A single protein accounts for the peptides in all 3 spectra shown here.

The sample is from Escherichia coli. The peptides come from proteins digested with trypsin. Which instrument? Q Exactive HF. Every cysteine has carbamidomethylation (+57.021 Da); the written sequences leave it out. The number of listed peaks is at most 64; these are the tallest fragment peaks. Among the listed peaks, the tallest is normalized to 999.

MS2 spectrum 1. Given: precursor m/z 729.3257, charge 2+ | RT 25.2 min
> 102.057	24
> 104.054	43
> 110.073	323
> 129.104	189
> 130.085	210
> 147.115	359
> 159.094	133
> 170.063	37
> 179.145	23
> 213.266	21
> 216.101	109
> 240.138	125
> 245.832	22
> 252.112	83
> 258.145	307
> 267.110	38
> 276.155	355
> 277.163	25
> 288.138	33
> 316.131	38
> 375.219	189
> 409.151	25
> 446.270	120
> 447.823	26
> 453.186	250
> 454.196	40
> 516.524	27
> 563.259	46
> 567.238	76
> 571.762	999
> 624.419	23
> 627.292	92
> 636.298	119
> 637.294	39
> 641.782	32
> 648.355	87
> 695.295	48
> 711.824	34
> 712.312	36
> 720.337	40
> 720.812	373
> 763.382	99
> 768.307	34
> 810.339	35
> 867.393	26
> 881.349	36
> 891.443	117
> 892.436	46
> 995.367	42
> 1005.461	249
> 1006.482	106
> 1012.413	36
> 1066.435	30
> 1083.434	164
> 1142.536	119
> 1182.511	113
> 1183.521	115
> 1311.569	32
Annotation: [(147.115, "y1"), (276.155, "y2"), (375.219, "y3"), (446.270, "y4"), (648.355, "y6"), (763.382, "y7"), (891.443, "y8"), (1005.461, "y9"), (1142.536, "y10"), (571.762, "y10++"), (636.298, "y11++"), (316.131, "b2"), (453.186, "b3"), (567.238, "b4"), (695.295, "b5"), (810.339, "b6"), (881.349, "b7"), (1012.413, "b8"), (1083.434, "b9"), (1182.511, "b10"), (1311.569, "b11"), (129.104, "y1-H2O"), (130.085, "y1-NH3"), (258.145, "y2-H2O"), (563.259, "y10-NH3++"), (627.292, "y11-H2O++"), (995.367, "b8-NH3"), (288.138, "a2"), (720.337, "p-H2O++"), (720.812, "p-NH3++"), (252.112, "internal HN"), (267.110, "internal EH"), (102.057, "immonium E"), (104.054, "immonium M"), (110.073, "immonium H"), (159.094, "immonium W"), (1183.521, "b10 iso1")]
Likeliest peptide: WEHNQDAMAVEK (99%)

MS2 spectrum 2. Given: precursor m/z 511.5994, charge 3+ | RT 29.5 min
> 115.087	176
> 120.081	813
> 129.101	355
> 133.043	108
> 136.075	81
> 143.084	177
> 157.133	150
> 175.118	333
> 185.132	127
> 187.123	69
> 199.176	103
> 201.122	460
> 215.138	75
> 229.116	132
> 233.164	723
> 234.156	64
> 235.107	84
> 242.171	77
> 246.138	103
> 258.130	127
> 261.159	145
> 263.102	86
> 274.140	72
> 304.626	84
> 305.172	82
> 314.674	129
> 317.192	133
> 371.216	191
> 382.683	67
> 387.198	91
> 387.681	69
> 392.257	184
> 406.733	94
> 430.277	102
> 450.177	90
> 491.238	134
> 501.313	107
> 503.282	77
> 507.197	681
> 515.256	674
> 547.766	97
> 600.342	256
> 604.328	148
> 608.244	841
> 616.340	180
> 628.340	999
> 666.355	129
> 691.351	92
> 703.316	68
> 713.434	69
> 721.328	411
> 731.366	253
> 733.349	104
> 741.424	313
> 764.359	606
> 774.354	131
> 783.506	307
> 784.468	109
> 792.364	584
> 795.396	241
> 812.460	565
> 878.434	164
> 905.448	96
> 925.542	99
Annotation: [(175.118, "y1"), (450.177, "y3"), (507.197, "y4"), (608.244, "y5"), (304.626, "y5++"), (721.328, "y6"), (792.364, "y7"), (905.448, "y8"), (387.198, "b3"), (515.256, "b4"), (258.130, "b4++"), (628.340, "b5"), (314.674, "b5++"), (741.424, "b6"), (371.216, "b6++"), (812.460, "b7"), (406.733, "b7++"), (925.542, "b8"), (703.316, "y6-H2O"), (774.354, "y7-H2O"), (387.681, "y7-H2O++"), (600.342, "a5"), (784.468, "a7"), (215.138, "internal LT"), (133.043, "immonium C(cam)")]
Likeliest peptide: RTEQILALTGCDR (99%)
Likely interfering peptide: AAFDDAIAAR, 2+, precursor 510.76. Ions: y3 317.192, y4 430.277, y5 501.313, y6 616.340, y7 731.366, y8 878.434

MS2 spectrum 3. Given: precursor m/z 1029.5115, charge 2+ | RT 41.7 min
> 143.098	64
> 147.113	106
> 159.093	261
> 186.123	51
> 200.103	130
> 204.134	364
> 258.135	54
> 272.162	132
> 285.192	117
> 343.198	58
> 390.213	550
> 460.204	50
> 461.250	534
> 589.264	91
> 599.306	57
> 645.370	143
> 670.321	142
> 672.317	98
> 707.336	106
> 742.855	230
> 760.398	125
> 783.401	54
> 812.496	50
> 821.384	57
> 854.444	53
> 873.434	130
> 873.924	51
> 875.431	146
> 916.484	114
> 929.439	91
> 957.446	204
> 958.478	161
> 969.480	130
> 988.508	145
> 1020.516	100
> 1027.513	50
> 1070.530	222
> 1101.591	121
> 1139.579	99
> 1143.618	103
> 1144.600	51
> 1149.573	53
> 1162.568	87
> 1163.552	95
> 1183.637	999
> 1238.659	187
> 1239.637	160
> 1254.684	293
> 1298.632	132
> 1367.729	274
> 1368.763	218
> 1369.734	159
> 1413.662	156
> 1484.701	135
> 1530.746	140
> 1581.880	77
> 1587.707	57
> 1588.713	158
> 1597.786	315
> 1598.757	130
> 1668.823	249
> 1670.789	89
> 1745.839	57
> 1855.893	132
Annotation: [(147.113, "y1"), (204.134, "y2"), (390.213, "y3"), (461.250, "y4"), (645.370, "y6"), (760.398, "y7"), (875.431, "y8"), (988.508, "y9"), (1101.591, "y10"), (1238.659, "y11"), (1530.746, "y13"), (1745.839, "y15"), (873.434, "y15++"), (958.478, "y17++"), (200.103, "b3"), (957.446, "b9"), (1070.530, "b10"), (1298.632, "b12"), (1413.662, "b13"), (707.336, "b13++"), (1484.701, "b14"), (742.855, "b14++"), (1597.786, "b15"), (1668.823, "b16"), (186.123, "y2-H2O"), (1020.516, "p-H2O++"), (159.093, "immonium W")]
Likeliest peptide: AAGLSQYEHLIDDAIAWGK (99%)

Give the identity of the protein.
Transaldolase A (talA, P0A869).

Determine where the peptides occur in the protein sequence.
AAGLSQYEHLIDDAIAWGK (41-59), RTEQILALTGCDR (228-240), WEHNQDAMAVEK (282-293).

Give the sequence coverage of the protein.
The peptides cover 44 of the 316 residues, i.e. 14%.